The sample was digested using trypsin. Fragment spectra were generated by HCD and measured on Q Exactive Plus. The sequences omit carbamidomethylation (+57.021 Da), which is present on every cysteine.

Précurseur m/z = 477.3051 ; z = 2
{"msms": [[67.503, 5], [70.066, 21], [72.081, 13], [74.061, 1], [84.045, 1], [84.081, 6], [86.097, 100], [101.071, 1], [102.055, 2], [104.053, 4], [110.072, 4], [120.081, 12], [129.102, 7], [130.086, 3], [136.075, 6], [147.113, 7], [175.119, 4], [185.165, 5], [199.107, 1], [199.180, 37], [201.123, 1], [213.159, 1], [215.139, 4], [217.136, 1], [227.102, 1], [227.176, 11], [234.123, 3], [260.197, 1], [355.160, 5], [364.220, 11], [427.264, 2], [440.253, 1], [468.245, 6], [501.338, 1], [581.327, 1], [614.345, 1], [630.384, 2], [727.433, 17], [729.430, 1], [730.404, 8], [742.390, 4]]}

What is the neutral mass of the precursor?
The expression (m/z − 1.00728) × 2 evaluates to 952.596 Da.

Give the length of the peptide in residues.
A total of 8 residues.

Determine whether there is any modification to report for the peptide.
None.

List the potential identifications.
LLPEQLIK
Reliability: 0.98

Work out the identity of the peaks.
70.066: imm. P
84.045: imm. E-H2O
84.081: imm. K-NH3
86.097: imm. L/I
101.071: imm. Q
102.055: imm. E
129.102: y1-H2O
130.086: y1-NH3
147.113: y1
199.107: internal PE-CO
199.180: a2
227.102: internal PE
227.176: b2
260.197: y2
355.160: internal PEQ
364.220: y6 2+
468.245: internal LPEQ
501.338: y4
581.327: b5
630.384: y5
727.433: y6